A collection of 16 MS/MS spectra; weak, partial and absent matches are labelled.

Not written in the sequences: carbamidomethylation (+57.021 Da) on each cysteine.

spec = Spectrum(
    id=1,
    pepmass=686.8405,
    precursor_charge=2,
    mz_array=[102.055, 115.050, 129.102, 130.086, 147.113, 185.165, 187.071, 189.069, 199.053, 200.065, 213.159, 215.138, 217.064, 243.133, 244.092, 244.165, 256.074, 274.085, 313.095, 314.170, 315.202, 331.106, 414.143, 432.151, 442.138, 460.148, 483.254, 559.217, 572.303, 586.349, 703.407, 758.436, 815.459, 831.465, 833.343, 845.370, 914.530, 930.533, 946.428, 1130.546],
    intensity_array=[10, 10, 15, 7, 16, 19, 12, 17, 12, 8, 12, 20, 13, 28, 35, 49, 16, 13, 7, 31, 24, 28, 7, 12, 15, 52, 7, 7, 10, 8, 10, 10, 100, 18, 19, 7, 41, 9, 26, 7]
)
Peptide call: LEALLDECANPK
Match confidence: 98%
Mods: only the fixed ones
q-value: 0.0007
Precursor neutral mass: 1371.666 Da
Residues the ladder does not order: L1-E2, D6-N10
Assignments: 102.055 (Imm-E), 129.102 (y1-H2O), 130.086 (y1-NH3), 147.113 (y1), 215.138 (a2), 243.133 (b2), 244.165 (y2), 314.170 (b3), 833.343 (y7), 946.428 (y8), 1130.546 (y10)

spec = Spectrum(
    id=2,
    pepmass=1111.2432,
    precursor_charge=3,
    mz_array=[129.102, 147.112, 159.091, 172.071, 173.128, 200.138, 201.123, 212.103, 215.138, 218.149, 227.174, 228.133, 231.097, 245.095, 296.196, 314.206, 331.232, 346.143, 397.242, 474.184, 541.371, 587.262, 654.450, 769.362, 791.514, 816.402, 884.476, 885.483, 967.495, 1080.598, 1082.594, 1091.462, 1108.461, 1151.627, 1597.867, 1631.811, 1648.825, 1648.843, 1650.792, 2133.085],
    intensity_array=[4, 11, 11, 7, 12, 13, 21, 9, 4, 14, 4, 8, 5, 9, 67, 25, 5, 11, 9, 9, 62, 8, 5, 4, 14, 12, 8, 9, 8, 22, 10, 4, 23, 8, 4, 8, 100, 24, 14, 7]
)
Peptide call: LSLLTEQDLWTVNGLPNENNSSDHLPLLAK
Match confidence: 90%
Mods: none
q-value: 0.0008
Precursor neutral mass: 3330.708 Da
Residues the ladder does not order: L1-S2, L4-W10, T11-L15, P16-N20, S21-D23, P26-L27
Assignments: 129.102 (y1-H2O), 147.112 (y1), 159.091 (Imm-W), 172.071 (int(NG)), 173.128 (a2), 200.138 (y2-H2O), 201.123 (b2), 212.103 (int(PN)), 215.138 (int(LT)), 218.149 (y2), 227.174 (int(LL)), 231.097 (int(TE)), 296.196 (b3-H2O), 314.206 (b3), 331.232 (y3), 474.184 (int(TEQD)), 541.371 (y5), 654.450 (y6), 791.514 (y7), 816.402 (y15-NH3 2+), 1080.598 (y10), 1631.811 (y15-NH3), 1648.825 (y15), 2133.085 (y20)

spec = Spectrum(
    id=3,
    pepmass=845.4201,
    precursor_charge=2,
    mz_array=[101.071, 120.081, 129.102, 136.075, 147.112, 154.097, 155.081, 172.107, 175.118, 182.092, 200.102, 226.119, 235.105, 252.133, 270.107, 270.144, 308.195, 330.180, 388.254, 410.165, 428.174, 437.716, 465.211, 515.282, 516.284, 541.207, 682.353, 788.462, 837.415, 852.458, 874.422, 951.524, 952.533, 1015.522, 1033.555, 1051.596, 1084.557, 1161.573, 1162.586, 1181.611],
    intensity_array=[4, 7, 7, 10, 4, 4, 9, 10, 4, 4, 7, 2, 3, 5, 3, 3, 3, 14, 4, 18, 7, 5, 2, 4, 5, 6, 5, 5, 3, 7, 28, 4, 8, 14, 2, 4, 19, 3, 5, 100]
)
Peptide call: QASGTMVYGLFM[Oxidation]LQK
Match confidence: 90%
Mods: oxidation on M12
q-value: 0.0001
Precursor neutral mass: 1688.826 Da
Residues the ladder does not order: Q1-A2, S3-V7, G9-L10, F11-M12, L13-Q14
Assignments: 101.071 (a1), 120.081 (Imm-F), 129.102 (y1-H2O), 136.075 (Imm-Y), 147.112 (y1), 172.107 (a2), 182.092 (b2-H2O), 200.102 (b2), 270.107 (b3-NH3), 388.254 (y3), 428.174 (b5-NH3), 465.211 (int(GLFM[Oxidation])), 682.353 (y5), 788.462 (y7-CH4SO), 852.458 (y7), 951.524 (y8-CH4SO), 1015.522 (y8)

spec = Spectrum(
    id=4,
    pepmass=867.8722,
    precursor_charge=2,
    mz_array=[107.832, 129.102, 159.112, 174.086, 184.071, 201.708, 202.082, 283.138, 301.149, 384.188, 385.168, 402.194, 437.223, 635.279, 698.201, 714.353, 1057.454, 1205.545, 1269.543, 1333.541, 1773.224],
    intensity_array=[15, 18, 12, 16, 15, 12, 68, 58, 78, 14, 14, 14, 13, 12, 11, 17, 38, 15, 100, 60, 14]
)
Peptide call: NSVTPDM[Oxidation]MEEM[Oxidation]YKK
Match confidence: 50%
Could also be: NSVTPDMM[Oxidation]EEM[Oxidation]YKK [25%]; NSVTPDM[Oxidation]M[Oxidation]EEMYKK [10%]
Too few site-determining ions to place the modification firmly.
Precursor neutral mass: 1733.730 Da
Assignments (first sequence): 129.102 (y1-H2O), 174.086 (a2), 184.071 (b2-H2O), 202.082 (b2), 283.138 (b3-H2O), 301.149 (b3), 384.188 (b4-H2O), 385.168 (b4-NH3), 402.194 (b4), 714.353 (y5), 1269.543 (y10-CH4SO), 1333.541 (y10)

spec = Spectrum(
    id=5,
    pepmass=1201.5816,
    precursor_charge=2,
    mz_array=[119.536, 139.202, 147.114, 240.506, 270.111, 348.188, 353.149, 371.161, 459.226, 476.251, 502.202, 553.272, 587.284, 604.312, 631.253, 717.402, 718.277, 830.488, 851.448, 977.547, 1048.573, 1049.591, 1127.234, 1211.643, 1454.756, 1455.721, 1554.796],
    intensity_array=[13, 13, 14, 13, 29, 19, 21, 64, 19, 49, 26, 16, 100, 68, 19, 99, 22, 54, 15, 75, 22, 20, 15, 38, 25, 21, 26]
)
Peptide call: DATTMESIVNEYAFLLQQNSK
Match confidence: 99%
Mods: none
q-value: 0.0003
Precursor neutral mass: 2401.149 Da
Residues the ladder does not order: D1-V9, N10-E11, N19-S20
Assignments: 147.114 (y1), 270.111 (b3-H2O), 348.188 (y3), 371.161 (b4-H2O), 459.226 (y4-NH3), 476.251 (y4), 502.202 (b5-H2O), 587.284 (y5-NH3), 604.312 (y5), 631.253 (b6-H2O), 717.402 (y6), 718.277 (b7-H2O), 830.488 (y7), 977.547 (y8), 1048.573 (y9), 1211.643 (y10), 1454.756 (y12)

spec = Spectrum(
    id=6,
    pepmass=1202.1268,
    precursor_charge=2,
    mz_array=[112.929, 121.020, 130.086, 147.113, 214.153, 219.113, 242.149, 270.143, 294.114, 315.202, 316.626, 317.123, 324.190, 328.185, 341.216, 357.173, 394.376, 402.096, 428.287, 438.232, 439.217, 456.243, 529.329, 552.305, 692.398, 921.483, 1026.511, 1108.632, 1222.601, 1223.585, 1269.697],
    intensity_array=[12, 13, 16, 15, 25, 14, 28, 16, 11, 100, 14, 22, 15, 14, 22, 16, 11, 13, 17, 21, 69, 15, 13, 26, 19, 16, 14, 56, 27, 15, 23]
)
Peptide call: QLVDLLQEELGDCVVYTLPAK
Match confidence: 90%
Mods: only the fixed ones
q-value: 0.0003
Precursor neutral mass: 2402.239 Da
Residues the ladder does not order: Q1-L2, L5-L10, G11-V15, P19-A20
Assignments: 130.086 (y1-NH3), 147.113 (y1), 214.153 (a2), 242.149 (b2), 315.202 (y3), 324.190 (b3-NH3), 328.185 (int(LVD)), 341.216 (b3), 428.287 (y4), 438.232 (b4-H2O), 439.217 (b4-NH3), 456.243 (b4), 529.329 (y5), 552.305 (b5-NH3), 692.398 (y6), 1222.601 (y11)

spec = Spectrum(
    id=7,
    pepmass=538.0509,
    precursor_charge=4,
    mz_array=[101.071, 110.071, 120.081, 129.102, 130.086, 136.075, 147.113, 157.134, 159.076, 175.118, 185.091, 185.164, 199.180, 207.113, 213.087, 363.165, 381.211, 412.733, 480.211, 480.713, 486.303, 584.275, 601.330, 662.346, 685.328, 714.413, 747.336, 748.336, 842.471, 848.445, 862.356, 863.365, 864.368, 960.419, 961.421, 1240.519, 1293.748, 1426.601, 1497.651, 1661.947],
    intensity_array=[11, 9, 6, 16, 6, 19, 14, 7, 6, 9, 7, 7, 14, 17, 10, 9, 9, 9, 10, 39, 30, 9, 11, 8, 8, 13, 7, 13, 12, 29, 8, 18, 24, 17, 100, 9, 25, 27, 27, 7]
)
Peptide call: ISAESPTGLPSHKGELVVSLK
Match confidence: 60%
Precursor neutral mass: 2148.174 Da
Assignments: 110.071 (Imm-H), 129.102 (y1-H2O), 130.086 (y1-NH3), 147.113 (y1), 1293.748 (y12), 1661.947 (y16)

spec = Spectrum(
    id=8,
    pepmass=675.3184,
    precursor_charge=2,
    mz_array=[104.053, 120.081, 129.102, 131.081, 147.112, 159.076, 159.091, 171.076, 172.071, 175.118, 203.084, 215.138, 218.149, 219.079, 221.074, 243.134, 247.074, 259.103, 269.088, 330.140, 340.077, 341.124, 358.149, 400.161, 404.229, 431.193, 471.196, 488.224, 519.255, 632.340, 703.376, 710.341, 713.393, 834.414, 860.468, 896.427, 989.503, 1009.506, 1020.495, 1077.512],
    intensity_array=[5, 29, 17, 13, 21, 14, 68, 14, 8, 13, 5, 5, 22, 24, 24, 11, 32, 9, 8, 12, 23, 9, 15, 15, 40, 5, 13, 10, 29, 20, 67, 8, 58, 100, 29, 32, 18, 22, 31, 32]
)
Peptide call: ASNGWMALDWAK
Match confidence: 99%
Mods: none
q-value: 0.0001
Precursor neutral mass: 1348.622 Da
Residues the ladder does not order: A1-S2
Assignments: 104.053 (Imm-M), 129.102 (y1-H2O), 131.081 (a2), 147.112 (y1), 159.076 (b2), 159.091 (Imm-W), 172.071 (int(NG)), 203.084 (int(MA)), 218.149 (y2), 259.103 (int(SNG)), 330.140 (b4), 358.149 (int(NGW)), 404.229 (y3), 431.193 (int(MALD)), 519.255 (y4), 632.340 (y5), 703.376 (y6), 834.414 (y7), 1020.495 (y8), 1077.512 (y9)

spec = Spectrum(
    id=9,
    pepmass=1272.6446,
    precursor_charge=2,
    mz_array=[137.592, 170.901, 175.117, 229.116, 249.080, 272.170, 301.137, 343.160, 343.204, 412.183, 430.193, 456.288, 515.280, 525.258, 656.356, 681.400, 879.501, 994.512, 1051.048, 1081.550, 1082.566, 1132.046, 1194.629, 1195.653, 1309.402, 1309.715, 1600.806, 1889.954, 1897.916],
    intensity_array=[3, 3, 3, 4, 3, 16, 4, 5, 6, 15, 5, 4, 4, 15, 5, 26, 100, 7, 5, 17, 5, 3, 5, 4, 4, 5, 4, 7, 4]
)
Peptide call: DLNSLISSDYELLSDPTPGALAPR
Match confidence: 99%
Mods: none
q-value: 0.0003
Precursor neutral mass: 2543.275 Da
Residues the ladder does not order: D1-L2, S7-L12, P16-T17, P18-A20
Assignments: 175.117 (y1), 229.116 (b2), 272.170 (y2), 343.160 (b3), 343.204 (y3), 412.183 (b4-H2O), 430.193 (b4), 456.288 (y4), 525.258 (b5-H2O), 656.356 (b6), 681.400 (y7), 879.501 (y9), 994.512 (y10), 1081.550 (y11), 1194.629 (y12)

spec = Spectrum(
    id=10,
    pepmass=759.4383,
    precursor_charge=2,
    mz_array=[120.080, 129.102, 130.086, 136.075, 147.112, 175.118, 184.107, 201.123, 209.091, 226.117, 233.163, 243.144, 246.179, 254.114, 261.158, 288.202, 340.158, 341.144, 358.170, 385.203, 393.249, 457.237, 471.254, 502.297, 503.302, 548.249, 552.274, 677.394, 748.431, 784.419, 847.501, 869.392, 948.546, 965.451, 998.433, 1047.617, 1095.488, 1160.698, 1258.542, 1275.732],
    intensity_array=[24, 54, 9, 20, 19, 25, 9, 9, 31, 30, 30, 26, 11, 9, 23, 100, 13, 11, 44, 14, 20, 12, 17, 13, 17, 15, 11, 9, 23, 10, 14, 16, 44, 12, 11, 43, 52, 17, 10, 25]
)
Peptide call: NKDIVTVANAVFVK
Match confidence: 99%
Mods: none
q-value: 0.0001
Precursor neutral mass: 1516.862 Da
Residues the ladder does not order: N1-K2, N9-V11
Assignments: 120.080 (Imm-F), 129.102 (y1-H2O), 130.086 (y1-NH3), 147.112 (y1), 201.123 (int(VT)), 226.117 (b2-NH3), 243.144 (b2), 246.179 (y2), 340.158 (b3-H2O), 341.144 (b3-NH3), 358.170 (b3), 393.249 (y3), 471.254 (b4), 677.394 (y6), 748.431 (y7), 847.501 (y8), 948.546 (y9), 1047.617 (y10), 1160.698 (y11), 1275.732 (y12)

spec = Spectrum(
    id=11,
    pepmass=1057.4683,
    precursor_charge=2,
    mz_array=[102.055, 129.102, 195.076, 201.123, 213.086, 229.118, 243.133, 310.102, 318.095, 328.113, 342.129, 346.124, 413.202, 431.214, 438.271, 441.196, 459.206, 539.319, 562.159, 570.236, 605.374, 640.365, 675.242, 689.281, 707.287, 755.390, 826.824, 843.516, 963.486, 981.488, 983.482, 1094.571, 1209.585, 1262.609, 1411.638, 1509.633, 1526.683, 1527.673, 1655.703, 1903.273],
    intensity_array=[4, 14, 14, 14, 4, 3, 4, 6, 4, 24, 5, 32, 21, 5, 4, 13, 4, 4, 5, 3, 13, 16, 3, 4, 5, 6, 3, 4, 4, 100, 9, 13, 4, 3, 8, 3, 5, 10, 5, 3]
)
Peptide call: ETDIEDSDDIPEDTTYKK
Match confidence: 99%
Mods: none
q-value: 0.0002
Precursor neutral mass: 2112.922 Da
Residues the ladder does not order: E1-D3, S7-D8, P11-E12, Y16-K18
Assignments: 102.055 (a1), 129.102 (y1-H2O), 201.123 (int(DI-CO)), 213.086 (b2-H2O), 229.118 (int(DI)), 243.133 (int(IE)), 328.113 (b3-H2O), 342.129 (int(PED)), 346.124 (b3), 431.214 (a4), 438.271 (y3), 441.196 (b4-H2O), 459.206 (b4), 539.319 (y4), 570.236 (b5-H2O), 640.365 (y5), 707.287 (int(PEDTTY)), 755.390 (y6), 963.486 (y8-H2O), 981.488 (y8), 1094.571 (y9), 1209.585 (y10), 1411.638 (y12), 1509.633 (y13-NH3), 1526.683 (y13), 1527.673 (y13 isotope), 1655.703 (y14)

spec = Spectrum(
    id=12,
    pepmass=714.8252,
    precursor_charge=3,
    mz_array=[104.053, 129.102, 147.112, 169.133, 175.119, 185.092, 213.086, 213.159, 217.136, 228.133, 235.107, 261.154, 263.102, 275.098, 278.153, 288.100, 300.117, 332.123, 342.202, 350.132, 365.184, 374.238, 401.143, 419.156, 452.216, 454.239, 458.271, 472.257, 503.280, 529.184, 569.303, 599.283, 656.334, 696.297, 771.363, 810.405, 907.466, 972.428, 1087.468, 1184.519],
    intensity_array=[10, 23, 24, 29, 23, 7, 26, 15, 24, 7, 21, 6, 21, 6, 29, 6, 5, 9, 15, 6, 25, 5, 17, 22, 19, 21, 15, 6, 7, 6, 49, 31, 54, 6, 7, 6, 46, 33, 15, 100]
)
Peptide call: no confident match
Precursor neutral mass: 2141.454 Da

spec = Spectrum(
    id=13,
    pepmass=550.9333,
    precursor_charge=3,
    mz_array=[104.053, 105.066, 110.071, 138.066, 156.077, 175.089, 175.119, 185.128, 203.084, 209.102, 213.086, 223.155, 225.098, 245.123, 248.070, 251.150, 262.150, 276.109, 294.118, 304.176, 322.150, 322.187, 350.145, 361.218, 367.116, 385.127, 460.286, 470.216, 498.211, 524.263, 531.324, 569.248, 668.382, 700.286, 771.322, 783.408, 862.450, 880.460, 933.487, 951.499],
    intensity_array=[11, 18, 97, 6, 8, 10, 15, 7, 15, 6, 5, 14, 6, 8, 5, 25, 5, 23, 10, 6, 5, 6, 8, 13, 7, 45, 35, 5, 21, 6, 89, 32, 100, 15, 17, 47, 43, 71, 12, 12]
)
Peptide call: not identified
Precursor neutral mass: 1649.778 Da

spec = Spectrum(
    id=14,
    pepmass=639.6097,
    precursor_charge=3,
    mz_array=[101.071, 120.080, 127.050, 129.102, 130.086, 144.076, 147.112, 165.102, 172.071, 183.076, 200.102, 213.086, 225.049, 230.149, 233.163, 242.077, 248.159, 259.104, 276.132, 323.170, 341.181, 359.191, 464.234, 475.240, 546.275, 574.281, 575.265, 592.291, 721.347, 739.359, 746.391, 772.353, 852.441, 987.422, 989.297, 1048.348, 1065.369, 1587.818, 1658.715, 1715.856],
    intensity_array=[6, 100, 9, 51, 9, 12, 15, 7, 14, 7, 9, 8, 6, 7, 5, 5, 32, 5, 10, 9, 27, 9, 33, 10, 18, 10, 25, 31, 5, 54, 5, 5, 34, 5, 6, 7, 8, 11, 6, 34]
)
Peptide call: unassigned
Precursor neutral mass: 1915.807 Da

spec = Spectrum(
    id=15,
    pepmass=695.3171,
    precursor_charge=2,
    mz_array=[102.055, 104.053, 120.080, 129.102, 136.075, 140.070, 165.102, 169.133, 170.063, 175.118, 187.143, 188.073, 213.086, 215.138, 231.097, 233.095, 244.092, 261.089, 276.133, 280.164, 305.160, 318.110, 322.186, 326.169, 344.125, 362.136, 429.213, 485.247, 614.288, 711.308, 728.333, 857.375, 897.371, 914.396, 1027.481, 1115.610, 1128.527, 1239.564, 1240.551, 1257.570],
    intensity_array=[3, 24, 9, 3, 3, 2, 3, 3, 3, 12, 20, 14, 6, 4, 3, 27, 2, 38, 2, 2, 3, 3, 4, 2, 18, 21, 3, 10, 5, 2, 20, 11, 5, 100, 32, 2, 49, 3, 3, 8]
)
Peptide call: unassigned
Precursor neutral mass: 1388.620 Da

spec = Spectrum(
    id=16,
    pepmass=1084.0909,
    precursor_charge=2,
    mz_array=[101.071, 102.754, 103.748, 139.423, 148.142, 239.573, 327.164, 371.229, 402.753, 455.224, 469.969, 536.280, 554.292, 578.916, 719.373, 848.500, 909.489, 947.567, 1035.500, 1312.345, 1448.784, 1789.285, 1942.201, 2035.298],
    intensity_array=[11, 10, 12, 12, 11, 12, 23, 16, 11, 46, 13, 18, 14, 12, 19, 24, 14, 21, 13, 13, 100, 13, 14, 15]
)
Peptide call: no confident match
Precursor neutral mass: 2166.167 Da

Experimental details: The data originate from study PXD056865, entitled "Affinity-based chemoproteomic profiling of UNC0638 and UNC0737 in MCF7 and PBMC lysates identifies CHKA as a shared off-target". The sample was obtained from Homo sapiens. Affinity-based chemoproteomics was used to find protein targets of the G9a/GLP inhibitor UNC0638 and its inactive control UNC0737. A biotinylated UNC0638 analogue on streptavidin beads enriched binders from MCF7 or PBMC lysates pre-incubated with DMSO, UNC0638 or UNC0737 as competitors. The enzyme used for digestion was trypsin. The peptides were measured on Q Exactive. Fragment peaks have been charge-reduced to 1+ wherever their charge could be determined.